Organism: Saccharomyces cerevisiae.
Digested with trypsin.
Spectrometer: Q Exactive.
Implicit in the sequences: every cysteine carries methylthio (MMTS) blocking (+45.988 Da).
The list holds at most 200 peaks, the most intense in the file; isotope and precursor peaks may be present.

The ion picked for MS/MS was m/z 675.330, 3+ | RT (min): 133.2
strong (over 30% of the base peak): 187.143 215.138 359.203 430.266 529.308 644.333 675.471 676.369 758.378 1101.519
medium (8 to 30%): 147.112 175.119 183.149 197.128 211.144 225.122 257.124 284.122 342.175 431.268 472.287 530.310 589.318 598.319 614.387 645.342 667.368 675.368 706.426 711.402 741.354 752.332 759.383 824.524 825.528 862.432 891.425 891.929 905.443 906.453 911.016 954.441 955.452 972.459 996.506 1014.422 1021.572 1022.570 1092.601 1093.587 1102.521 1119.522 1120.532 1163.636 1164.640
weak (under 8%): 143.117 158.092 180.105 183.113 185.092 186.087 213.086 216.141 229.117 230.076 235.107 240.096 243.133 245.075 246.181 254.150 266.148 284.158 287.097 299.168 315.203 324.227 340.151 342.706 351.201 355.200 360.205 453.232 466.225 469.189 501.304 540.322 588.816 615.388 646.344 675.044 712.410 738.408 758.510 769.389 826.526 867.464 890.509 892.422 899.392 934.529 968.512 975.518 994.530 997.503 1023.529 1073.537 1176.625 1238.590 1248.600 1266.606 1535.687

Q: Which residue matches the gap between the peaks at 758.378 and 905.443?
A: That is a gap of 147.065, so it matches phenylalanine (F) (residue mass 147.068).

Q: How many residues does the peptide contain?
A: Peptide length = 17 residues.

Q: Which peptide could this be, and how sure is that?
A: ELDELRDTFFNDGLPSR, secure

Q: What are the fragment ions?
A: {"175.119": "y1", "359.203": "y3", "180.105": "y3++", "472.287": "y4", "529.308": "y5", "644.333": "y6", "758.378": "y7", "905.443": "y8", "769.389": "y13++", "891.425": "y15++", "243.133": "b2", "972.459": "b8", "1119.522": "b9", "1266.606": "b10", "158.092": "y1-NH3", "342.175": "y3-NH3", "741.354": "y7-NH3", "225.122": "b2-H2O", "340.151": "b3-H2O", "469.189": "b4-H2O", "1101.519": "b9-H2O", "215.138": "a2", "183.149": "LP-CO internal", "185.092": "PS internal", "211.144": "LP internal", "229.117": "LD internal", "230.076": "ND internal", "245.075": "DE internal", "287.097": "NDG internal", "216.141": "a2 isotope", "360.205": "y3 isotope", "530.310": "y5 isotope", "645.342": "y6 isotope", "646.344": "y6 2nd isotope", "759.383": "y7 isotope", "891.929": "y15++ isotope", "906.453": "y8 isotope", "1102.521": "b9-H2O isotope", "1120.532": "b9 isotope"}